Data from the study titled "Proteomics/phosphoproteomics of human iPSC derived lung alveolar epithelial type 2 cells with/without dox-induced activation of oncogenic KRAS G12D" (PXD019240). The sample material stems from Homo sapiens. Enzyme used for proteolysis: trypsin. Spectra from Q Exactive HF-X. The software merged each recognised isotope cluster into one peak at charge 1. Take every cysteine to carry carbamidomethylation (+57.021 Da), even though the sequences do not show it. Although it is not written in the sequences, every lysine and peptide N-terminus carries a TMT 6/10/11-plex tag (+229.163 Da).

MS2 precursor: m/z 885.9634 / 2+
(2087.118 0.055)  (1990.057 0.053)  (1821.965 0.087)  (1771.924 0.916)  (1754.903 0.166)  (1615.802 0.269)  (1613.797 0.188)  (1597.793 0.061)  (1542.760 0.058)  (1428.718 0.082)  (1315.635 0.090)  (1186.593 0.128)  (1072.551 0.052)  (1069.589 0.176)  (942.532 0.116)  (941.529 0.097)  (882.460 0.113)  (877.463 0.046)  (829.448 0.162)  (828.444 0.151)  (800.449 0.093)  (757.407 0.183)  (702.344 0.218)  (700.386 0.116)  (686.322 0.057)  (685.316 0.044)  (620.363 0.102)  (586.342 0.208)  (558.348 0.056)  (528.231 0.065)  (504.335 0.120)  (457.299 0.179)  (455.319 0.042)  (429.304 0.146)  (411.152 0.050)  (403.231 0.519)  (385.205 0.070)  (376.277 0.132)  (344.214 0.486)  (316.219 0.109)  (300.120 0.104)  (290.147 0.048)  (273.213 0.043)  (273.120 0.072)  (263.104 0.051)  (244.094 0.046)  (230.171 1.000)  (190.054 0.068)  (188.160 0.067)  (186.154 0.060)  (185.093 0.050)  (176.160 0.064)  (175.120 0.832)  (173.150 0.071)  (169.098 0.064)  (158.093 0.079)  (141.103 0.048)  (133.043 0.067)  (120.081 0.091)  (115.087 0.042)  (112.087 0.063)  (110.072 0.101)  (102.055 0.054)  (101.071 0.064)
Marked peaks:
230.17,intact tag
175.12,y1
403.23,y3
344.21,b1
702.34,y6
586.34,b3
757.41,b5
457.30,b2
1069.59,b8
829.45,b6 isotope
828.44,b6
429.30,a2
942.53,b7 isotope
700.39,b4
316.22,a1
300.12,int. PSD
941.53,b7
800.45,a6
158.09,y1-NH3
273.12,y2-NH3
528.23,int. PSDLD
101.07,Imm-Q
112.09,Imm-R-NH3
558.35,a3
102.06,Imm-E
185.09,int. PS
290.15,y2
244.09,int. EN
685.32,y6-NH3
Suggested sequence: NLENGALQPSDLDR [0.99]
Mass error: +0.7 ppm | Intensity explained: 59% | From protein: Serine/threonine-protein kinase 24 (STK24, Q9Y6E0) | Position in protein: 348-361 | Species: Homo sapiens | Order not shown by the fragments: P9-D11